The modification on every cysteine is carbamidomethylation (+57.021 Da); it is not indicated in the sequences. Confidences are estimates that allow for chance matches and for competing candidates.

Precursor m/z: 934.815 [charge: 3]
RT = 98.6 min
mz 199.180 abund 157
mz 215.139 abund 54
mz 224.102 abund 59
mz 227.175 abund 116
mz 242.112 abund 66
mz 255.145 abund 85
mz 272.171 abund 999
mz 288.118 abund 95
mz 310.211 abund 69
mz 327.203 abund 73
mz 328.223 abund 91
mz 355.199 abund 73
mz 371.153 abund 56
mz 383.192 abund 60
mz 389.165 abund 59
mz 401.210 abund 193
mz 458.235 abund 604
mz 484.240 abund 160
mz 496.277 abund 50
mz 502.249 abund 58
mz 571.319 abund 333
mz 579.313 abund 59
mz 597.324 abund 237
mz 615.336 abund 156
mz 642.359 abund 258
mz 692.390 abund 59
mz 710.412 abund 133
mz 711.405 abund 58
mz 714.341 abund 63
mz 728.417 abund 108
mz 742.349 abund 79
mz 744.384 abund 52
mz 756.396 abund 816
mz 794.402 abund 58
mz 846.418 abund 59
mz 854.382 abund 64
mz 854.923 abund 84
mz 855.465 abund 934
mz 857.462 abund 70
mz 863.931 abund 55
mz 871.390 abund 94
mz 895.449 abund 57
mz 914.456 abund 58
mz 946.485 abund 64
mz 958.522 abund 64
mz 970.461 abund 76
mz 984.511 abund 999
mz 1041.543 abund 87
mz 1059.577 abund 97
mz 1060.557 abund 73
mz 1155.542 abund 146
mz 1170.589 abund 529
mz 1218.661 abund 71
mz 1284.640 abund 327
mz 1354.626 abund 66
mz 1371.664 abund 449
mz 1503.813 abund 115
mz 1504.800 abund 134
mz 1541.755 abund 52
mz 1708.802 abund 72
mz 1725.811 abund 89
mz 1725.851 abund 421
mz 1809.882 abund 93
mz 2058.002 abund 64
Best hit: LLTADTIFTTPSGLSNWEVNALGEPR
Estimated probability: 99%
Mods: none; Molecular formula: C125H196N32O41; Explained intensity: 82%; Bonds covered: 17 of 25; Protein match: Metallo-beta-lactamase domain-containing protein (SMACR_05009, A0A8S9A6B3); Protein positions: 241-266; Species: Sordaria macrospora
Fragment ions:
272.171 → y2
984.511 → y9
855.465 → y8
756.396 → y7
458.235 → y4
1170.589 → y10
1371.664 → y12
1725.851 → y16
571.319 → y5
1284.640 → y11
642.359 → y6
597.324 → b6-H2O
401.210 → y3
484.240 → y9-NH3(2+)
199.180 → a2
615.336 → b6
710.412 → b7-H2O
227.175 → b2
728.417 → b7
1059.577 → b10-H2O
288.118 → internal TAD
1809.882 → y17-NH3
328.223 → b3
255.145 → y2-NH3
854.923 → y16-NH3(2+)
355.199 → internal PSGL
310.211 → b3-H2O
1354.626 → y12-NH3
242.112 → internal PSG
958.522 → b9-H2O
2058.002 → y19-NH3
224.102 → internal PSG-H2O
389.165 → internal TADT
215.139 → internal LT
1541.755 → y14
496.277 → b5-H2O

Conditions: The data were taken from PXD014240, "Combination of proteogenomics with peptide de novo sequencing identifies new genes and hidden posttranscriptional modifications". Species sampled: Sordaria macrospora. Conditions of this sample: strain: R19027 (wild type); genotype: wild type; genome: PRJNA391581; material: mycelium; time: 7 days; medium: BMM liquid medium; method: trypsin digestion, pH 8. Peptides were generated by digestion with trypsin.